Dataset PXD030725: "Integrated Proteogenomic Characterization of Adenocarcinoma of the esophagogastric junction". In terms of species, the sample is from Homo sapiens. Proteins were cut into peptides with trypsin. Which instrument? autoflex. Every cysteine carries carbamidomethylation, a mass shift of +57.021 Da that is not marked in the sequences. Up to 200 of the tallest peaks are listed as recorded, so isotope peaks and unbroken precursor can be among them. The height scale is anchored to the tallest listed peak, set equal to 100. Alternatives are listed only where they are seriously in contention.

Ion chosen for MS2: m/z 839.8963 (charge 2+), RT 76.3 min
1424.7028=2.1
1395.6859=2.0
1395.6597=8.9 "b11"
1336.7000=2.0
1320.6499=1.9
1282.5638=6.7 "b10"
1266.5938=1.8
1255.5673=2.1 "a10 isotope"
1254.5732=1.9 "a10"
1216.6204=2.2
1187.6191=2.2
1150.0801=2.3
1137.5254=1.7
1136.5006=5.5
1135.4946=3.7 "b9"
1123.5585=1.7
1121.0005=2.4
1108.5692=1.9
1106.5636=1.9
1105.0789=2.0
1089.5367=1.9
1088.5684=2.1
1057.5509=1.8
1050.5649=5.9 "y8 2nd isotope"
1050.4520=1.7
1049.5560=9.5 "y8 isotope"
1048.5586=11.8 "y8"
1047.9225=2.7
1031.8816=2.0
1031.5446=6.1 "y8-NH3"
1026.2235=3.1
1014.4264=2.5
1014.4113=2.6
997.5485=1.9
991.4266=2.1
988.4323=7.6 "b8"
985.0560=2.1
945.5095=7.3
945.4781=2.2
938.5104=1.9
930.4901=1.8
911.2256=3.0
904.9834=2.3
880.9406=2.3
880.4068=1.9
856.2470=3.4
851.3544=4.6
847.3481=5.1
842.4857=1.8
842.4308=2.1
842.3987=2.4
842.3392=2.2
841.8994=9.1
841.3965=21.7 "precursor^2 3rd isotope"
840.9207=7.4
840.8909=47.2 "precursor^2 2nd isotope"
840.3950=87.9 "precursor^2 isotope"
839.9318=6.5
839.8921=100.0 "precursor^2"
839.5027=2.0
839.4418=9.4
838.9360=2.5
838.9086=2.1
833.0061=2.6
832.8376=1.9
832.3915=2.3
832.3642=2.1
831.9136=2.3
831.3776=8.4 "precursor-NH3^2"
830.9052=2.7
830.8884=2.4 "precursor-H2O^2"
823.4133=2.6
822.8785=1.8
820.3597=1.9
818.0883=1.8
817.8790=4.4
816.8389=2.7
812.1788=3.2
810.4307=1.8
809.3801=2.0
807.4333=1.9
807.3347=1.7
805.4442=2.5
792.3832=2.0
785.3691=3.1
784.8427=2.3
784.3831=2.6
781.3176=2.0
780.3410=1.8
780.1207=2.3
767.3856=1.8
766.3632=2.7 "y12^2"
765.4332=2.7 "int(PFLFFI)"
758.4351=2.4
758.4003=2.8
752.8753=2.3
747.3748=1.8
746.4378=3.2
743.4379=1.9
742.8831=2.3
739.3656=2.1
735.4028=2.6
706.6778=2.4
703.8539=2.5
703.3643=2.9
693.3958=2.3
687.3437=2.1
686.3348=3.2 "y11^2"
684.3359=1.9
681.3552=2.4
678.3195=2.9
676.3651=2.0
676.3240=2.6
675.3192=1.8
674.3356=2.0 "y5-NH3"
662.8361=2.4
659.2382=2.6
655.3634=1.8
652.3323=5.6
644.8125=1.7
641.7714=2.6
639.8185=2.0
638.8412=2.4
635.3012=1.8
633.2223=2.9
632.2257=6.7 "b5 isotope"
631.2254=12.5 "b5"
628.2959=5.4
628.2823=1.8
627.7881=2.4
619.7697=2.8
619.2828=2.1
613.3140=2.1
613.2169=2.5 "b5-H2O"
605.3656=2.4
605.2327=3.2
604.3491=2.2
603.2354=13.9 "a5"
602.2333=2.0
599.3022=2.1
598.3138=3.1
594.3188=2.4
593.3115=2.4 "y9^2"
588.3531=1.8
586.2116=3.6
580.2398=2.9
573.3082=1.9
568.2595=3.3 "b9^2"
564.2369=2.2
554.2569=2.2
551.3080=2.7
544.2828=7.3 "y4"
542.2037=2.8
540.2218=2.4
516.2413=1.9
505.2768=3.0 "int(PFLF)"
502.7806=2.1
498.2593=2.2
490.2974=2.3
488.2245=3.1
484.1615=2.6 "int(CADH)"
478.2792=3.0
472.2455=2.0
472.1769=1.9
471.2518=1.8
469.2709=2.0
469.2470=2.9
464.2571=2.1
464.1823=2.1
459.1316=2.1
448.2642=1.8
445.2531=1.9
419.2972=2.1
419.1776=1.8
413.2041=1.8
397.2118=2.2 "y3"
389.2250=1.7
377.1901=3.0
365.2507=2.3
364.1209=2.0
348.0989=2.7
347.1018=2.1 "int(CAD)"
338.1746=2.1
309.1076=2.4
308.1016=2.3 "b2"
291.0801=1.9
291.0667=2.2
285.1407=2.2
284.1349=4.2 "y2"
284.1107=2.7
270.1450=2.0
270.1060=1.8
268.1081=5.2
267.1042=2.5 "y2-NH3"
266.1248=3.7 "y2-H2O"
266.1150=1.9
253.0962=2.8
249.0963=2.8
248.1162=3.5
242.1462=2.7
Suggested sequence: FCADHPFLFFIQH 99%
Modified residues: only the fixed ones | Elemental formula: C82H107N19O18S | Precursor mass error: +1.1 ppm | Bond coverage: 8 of 12 | Organism: Homo sapiens | Termini: one end was not made by the enzyme | Order taken from the database: A3-D4, P6-L8, Q12-H13